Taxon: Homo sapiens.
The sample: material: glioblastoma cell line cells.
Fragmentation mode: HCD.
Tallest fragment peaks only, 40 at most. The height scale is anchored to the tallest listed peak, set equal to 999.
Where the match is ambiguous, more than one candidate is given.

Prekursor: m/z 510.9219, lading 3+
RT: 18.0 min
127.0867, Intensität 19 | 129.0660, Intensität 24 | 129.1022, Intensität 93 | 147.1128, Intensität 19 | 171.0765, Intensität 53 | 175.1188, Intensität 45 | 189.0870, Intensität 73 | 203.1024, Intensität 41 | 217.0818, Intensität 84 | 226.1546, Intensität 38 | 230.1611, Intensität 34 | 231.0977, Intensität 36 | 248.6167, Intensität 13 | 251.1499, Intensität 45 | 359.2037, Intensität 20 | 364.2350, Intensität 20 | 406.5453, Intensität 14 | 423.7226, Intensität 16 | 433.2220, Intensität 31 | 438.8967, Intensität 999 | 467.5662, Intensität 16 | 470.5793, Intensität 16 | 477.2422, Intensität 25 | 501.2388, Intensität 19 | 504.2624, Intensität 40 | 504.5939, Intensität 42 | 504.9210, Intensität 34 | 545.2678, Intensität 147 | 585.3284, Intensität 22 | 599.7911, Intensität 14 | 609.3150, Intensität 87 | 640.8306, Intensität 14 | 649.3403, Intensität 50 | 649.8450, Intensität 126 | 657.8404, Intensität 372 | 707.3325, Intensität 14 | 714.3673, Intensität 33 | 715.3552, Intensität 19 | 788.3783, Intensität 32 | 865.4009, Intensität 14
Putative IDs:
#1 TDPKNEEEEKRR - 0.99
Molecular formula: C61H103N21O25
Calculated monoisotopic mass: 1529.7434 Da
Share of listed intensity explained: 69%
Bonds covered: 8 of 11
From protein: DBIRD complex subunit ZNF326 (ZNF326, Q5BKZ1)
Species: Homo sapiens
Measured neutral mass: 1529.744 Da
Order not fixed by the main ion series: N5-E6, K10-R11
Peak annotations: y_1 (175.1188), y_3^2 (230.1611), y_5^2 (359.2037), y_6^2 (423.7226), y_8^2 (545.2678), y_9^2 (609.3150), y_9^3 (406.5453), y_10^2 (657.8404), y_10^3 (438.8967), y_11^2 (715.3552), y_11^3 (477.2422), b_2 (217.0818), a_2 (189.0870), prec-H2O^3 (504.9210)